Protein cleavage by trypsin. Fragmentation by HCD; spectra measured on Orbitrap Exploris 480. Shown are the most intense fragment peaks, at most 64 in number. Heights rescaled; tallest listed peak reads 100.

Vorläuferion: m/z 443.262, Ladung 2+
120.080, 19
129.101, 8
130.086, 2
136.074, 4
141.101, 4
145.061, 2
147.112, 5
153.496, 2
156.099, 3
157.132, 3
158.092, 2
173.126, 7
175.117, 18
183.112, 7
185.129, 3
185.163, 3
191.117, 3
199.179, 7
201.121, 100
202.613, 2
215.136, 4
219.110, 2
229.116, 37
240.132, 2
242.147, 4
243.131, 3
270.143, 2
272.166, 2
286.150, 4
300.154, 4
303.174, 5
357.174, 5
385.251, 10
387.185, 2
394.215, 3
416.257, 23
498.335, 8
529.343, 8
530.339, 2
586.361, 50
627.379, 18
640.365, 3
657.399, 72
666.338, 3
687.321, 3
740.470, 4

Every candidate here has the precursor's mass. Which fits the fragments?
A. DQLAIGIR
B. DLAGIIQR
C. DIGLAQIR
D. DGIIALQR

Candidate B. In terms of matched b and y ions, the counts are 3 for A, 9 for B, 4 for C and 3 for D.

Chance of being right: 99%
Annotation: 157.132 (int(LA-CO)) | 158.092 (y(1)-NH3) | 175.117 (y(1)) | 185.129 (int(LA)) | 201.121 (a(2)) | 229.116 (b(2)) | 242.147 (int(IQ)) | 286.150 (y(2)-NH3) | 300.154 (b(3)) | 303.174 (y(2)) | 357.174 (b(4)) | 416.257 (y(3)) | 529.343 (y(4)) | 586.361 (y(5)) | 640.365 (y(6)-NH3) | 657.399 (y(6))